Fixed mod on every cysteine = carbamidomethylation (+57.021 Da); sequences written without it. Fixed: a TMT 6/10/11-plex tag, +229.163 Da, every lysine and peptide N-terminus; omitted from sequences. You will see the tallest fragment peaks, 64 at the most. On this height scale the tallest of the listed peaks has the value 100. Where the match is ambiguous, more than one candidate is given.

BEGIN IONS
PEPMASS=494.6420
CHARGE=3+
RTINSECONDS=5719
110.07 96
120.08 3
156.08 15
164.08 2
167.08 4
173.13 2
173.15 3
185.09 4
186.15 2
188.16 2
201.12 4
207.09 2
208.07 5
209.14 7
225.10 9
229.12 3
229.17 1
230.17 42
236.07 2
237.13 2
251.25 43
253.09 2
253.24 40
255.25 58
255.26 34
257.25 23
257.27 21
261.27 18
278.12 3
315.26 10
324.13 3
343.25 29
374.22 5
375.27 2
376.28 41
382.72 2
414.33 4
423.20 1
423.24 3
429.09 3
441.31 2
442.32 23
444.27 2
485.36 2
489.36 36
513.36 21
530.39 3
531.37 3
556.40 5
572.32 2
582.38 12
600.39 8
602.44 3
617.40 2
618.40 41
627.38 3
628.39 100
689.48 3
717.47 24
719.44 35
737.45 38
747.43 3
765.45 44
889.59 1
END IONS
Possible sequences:
1. LVAN(+0.98)HVELK, probability 99%
PTMs: deamidation on N4
Monoisotopic mass: 1480.9019 Da
Share of listed intensity explained: 62%
Bonds covered: 8 of 8
Observed mass: 1480.904 Da
Order taken from the database: none
Matched peaks:
- 110.07: imm(H)
- 201.12: internal VE-CO
- 209.14: internal HV-CO
- 225.10: internal N(+0.98)H-CO
- 229.12: internal VE
- 230.17: tag ion
- 237.13: internal HV
- 253.09: internal N(+0.98)H
- 315.26: a1
- 324.13: internal AN(+0.98)H
- 343.25: b1
- 374.22: b5-H2O++
- 376.28: y1
- 414.33: a2
- 423.20: internal VAN(+0.98)H
- 442.32: b2
- 485.36: a3
- 489.36: y2
- 513.36: b3
- 600.39: y3-H2O
- 618.40: y3
- 628.39: b4
- 717.47: y4
- 737.45: a5
- 747.43: b5-H2O
- 765.45: b5

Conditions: In terms of species, the sample is from Cyprinodon variegatus. Recorded for this sample: run type: fraction series; material: liver; sex: male; TMT mix: 5 ethinyl estradiol 100 ng/L pools and 5 solvent control (DMSO) pools; time: 7 days exposure. Digestion enzyme: trypsin. Mass spectrometer used: LTQ Orbitrap Elite.